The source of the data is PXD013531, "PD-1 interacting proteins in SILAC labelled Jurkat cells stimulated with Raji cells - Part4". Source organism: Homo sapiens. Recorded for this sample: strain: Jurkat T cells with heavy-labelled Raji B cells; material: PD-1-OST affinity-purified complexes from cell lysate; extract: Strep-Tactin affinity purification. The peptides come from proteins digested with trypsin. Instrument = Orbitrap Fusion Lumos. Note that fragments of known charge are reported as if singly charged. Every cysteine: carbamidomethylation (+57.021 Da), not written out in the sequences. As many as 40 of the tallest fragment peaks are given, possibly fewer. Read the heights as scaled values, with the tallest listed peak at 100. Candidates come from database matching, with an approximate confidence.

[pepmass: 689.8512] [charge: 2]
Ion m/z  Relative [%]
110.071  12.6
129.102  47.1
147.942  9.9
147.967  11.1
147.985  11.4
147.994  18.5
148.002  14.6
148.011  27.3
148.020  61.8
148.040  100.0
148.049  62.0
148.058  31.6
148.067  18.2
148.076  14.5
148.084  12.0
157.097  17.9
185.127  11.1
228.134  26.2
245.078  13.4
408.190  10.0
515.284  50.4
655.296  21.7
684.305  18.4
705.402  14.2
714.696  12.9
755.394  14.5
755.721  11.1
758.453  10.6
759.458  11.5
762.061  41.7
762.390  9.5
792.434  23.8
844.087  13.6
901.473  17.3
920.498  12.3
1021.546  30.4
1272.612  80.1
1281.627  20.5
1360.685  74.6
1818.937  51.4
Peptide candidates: {"EDITQSAQHALR(+10)": "90%"}
Modifications: a heavy SILAC label on R12 | Chemical formula: C50[13C]6H93N15[15N]4O21 | Calculated mass: 1377.6876 Da | Precursor mass error: +0.2 ppm | Cleavages seen: 6 of 11 | Taxon: Homo sapiens | Precursor neutral mass: 1377.688 Da
Assigned peaks:
110.07,immonium H
185.13,y1
245.08,b2
705.40,y6
792.43,y7
920.50,y8
1021.55,y9